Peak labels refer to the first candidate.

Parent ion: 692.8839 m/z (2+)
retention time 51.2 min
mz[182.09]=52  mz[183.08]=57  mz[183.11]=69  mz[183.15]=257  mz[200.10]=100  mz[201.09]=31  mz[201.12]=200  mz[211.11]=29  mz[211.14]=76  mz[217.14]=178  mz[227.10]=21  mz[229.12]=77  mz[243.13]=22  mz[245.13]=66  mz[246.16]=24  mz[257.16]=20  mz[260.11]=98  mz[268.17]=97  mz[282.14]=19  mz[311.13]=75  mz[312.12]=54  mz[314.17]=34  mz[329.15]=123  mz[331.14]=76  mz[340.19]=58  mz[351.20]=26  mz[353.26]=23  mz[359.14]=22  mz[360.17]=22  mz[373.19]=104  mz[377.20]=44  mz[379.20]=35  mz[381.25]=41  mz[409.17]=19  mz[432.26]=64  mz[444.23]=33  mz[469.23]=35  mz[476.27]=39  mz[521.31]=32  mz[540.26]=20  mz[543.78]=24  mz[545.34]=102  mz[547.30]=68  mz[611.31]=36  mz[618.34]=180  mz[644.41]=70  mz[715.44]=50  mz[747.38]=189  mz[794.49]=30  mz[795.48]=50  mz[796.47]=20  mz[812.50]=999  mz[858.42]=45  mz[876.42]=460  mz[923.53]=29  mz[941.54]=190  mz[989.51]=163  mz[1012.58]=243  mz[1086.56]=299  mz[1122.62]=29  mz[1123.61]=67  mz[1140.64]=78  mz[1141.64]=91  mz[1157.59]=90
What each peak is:
ion	m/z
y4+	432.26
y5+	545.34
y6+	644.41
y7+	715.44
y8+	812.50
y9+	941.54
y10+	1012.58
y11+	1140.64
b2+	245.13
b3+	373.19
b4+	444.23
y2-NH3+	257.16
y8-H2O+	794.49
y9-H2O+	923.53
y11-H2O+	1122.62
y11-NH3+	1123.61
a2+	217.14
int. PAV	268.17
int. QAE-H2O	311.13
int. QAE	329.15
int. MQA	331.14
int. PAVL	381.25
y11+ isotope	1141.64
Top candidate: LMQAEPAVLSAVR [firm]
Mods: none | Bonds covered: 8 of 12 | Organism: Leishmania mexicana | Order not shown by the fragments: L1-M2, S10-R13
Probable second peptide in the scan: EVAPIEEAAVMAR [z=2] - b2+ 229.12, y2+ 246.16, y3+ 377.20, y4+ 476.27, y5+ 547.30, y6+ 618.34, y7+ 747.38, y8+ 876.42, y9+ 989.51, y10+ 1086.56, y11+ 1157.59

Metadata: Sample: Leishmania mexicana MHOM/GT/2001/U1103. Sample details: strain: MHOM/GT/2001/U1103 Cas9 T7; material: flagellar skeletons (axonemes) of promastigotes; genotype: parental (Cas9 T7); extract: detergent- and salt-insoluble flagellar skeleton fraction. Digest: trypsin. Tandem mass spectra were obtained on Q Exactive by means of HCD fragmentation.